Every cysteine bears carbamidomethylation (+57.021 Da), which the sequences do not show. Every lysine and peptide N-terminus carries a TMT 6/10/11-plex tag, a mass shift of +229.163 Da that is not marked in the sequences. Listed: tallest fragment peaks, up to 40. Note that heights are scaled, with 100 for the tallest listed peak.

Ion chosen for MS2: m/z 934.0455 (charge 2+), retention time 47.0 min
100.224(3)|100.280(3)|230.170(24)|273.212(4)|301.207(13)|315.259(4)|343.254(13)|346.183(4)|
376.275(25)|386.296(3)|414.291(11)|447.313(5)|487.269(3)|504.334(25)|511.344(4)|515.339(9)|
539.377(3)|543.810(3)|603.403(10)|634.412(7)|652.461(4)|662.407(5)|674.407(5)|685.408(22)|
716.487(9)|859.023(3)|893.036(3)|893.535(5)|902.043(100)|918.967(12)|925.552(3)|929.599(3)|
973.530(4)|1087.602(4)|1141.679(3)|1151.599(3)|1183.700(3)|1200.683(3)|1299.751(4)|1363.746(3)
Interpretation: ALTFM[Oxidation]ENVLVGAK
Reliability: near certain
Modifications: oxidation on M5 | Elemental formula: C79[13C]8H145N17[15N]2O23S | Theoretical neutral mass: 1866.0691 Da | Precursor mass error: +4.0 ppm | Bond coverage: 10 of 12 | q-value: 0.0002 | Order not shown by the fragments: M5-E6, N7-V8
Ions assigned: 230.170 -> cleaved tag, 273.212 -> a1, 301.207 -> b1, 376.275 -> y1, 386.296 -> a2, 414.291 -> b2, 447.313 -> y2, 504.334 -> y3, 515.339 -> b3, 603.403 -> y4, 634.412 -> a4, 662.407 -> b4, 716.487 -> y5, 902.043 -> p-CH4SO++, 929.599 -> y7, 1087.602 -> b8-CH4SO, 1141.679 -> y9-CH4SO, 1151.599 -> b8, 1200.683 -> b9-CH4SO, 1299.751 -> b10-CH4SO, 1363.746 -> b10

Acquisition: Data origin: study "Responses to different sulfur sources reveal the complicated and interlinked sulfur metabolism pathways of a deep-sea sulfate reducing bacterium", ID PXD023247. Species sampled: Oceanidesulfovibrio marinus. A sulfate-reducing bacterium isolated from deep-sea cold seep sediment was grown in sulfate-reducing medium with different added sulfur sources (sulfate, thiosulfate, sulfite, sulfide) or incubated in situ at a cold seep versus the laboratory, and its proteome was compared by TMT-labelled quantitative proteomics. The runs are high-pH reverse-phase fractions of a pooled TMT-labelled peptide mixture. Sample details: run type: fraction series; strain: CS1; material: cells. Peptides were produced with trypsin as the protease. Acquisition: HCD on Q Exactive Plus.